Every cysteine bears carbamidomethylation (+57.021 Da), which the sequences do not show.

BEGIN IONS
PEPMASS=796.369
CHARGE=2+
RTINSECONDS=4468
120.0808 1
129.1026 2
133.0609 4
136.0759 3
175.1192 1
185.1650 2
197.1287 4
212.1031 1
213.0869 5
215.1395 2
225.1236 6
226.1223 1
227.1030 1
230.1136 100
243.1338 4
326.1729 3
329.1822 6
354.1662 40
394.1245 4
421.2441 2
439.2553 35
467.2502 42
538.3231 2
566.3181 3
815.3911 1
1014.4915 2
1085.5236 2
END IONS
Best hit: YDDLAAQYAASEFK (confidence 90%)
PTMs: none; Elemental formula: C72H102N16O25; Theoretical neutral mass: 1590.7202 Da; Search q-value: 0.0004; Stretches of unproven order: Y1-D3, A6-Q7, Y8-K14
Annotated peaks: 815.3911 is y(7)+, 1014.4915 is y(9)+, 1085.5236 is y(10)+, 394.1245 is b(3)+, 129.1026 is y(1)-H2O+, 120.0808 is imm F, 136.0759 is imm Y

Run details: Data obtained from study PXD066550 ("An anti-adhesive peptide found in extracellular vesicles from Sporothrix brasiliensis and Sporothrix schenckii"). The sample was obtained from Sporothrix sp. The proteins were cleaved with trypsin. The peptide ions were fragmented by HCD; the mass spectrometer was Orbitrap Exploris 480.